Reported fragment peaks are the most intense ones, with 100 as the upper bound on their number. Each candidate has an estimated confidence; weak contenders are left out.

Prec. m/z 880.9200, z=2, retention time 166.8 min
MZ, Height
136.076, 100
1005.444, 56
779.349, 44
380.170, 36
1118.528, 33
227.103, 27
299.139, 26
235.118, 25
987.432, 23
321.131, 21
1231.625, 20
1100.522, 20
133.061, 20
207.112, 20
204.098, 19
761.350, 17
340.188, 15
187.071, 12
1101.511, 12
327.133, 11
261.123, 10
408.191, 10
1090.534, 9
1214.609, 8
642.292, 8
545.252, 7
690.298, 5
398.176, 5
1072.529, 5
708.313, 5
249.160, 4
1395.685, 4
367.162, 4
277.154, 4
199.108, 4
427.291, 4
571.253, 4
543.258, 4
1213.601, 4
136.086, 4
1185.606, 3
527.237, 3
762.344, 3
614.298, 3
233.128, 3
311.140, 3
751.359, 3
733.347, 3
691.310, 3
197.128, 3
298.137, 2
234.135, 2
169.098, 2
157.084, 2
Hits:
1. HPYFYAPELLYYAN, very strong
Mods: none; Chemical formula: C88H113N17O22; Intensity explained: 83%; Bond coverage: 11 of 13; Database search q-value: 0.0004; Protein: Albumin (ALB, P02769); Residues: 169-182; Organism: Bos taurus
Peak annotations: 136.076 imm(Y); 1005.444 b8; 779.349 b6; 380.170 b3-H2O; 1118.528 b9; 227.103 int(PE); 299.139 int(YY-CO); 235.118 b2; 987.432 b8-H2O; 1231.625 b10; 1100.522 b9-H2O; 133.061 y1; 204.098 y2; 340.188 int(PEL); 187.071 y2-NH3; 327.133 int(YY); 261.123 int(PY); 408.191 int(PYF); 1090.534 a9; 642.292 int(PYFYA); 545.252 b4; 690.298 b5-H2O; 398.176 b3; 708.313 b5; 249.160 int(LY-CO); 367.162 y3; 277.154 int(LY); 199.108 int(PE-CO); 571.253 int(PYFY); 1213.601 b10-H2O; 527.237 b4-H2O; 233.128 int(PY-CO); 311.140 int(YF); 751.359 a6; 298.137 int(APE); 169.098 int(AP)

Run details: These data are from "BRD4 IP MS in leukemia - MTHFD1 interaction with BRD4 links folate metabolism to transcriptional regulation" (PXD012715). The sample material stems from Homo sapiens. Experimental condition: strain: MV4-11; material: nuclear extract of leukemia cells; treatment: anti-BRD4 pull-down; extract: BRD4 immunopurification, on-bead digest. Digested with trypsin. Instrument: Q Exactive, HCD.